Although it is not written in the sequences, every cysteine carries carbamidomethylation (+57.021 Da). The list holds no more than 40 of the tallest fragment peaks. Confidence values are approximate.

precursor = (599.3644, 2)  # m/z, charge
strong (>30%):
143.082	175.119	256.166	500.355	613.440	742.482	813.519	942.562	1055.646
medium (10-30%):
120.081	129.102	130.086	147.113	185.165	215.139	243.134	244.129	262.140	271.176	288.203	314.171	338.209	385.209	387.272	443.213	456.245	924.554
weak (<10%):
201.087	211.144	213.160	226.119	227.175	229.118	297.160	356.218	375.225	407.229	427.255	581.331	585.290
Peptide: (+43.01)-VLEAELLVLR 0.99
Mass error: +1.1 ppm
Bonds covered: 9 of 9
From protein: Neurofilament light polypeptide (NEFL, P07196)
Protein positions: 117-126
Taxon: Homo sapiens
Marked peaks:
* 175.119 = y_1
* 288.203 = y_2
* 387.272 = y_3
* 500.355 = y_4
* 613.440 = y_5
* 742.482 = y_6
* 813.519 = y_7
* 942.562 = y_8
* 1055.646 = y_9
* 143.082 = b_1
* 256.166 = b_2
* 385.209 = b_3
* 456.245 = b_4
* 585.290 = b_5
* 271.176 = y_2-17
* 924.554 = y_8-18
* 185.165 = LV-28 internal
* 201.087 = EA internal
* 213.160 = LV internal
* 215.139 = LE-28 internal
* 227.175 = LL internal
* 243.134 = LE internal
* 314.171 = LEA internal
* 338.209 = ELL-18 internal
* 356.218 = ELL internal
* 427.255 = AELL internal
* 443.213 = LEAE internal

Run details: Sample: Homo sapiens. Sample details: clinical group: histologically normal; time: adult; material: CD4+ T cells; extract: basic reversed-phase peptide fractionation; method: basic reversed-phase fractionation, LTQ Orbitrap Elite; fraction: 17. The peptides come from proteins digested with trypsin. Ions fragmented via HCD.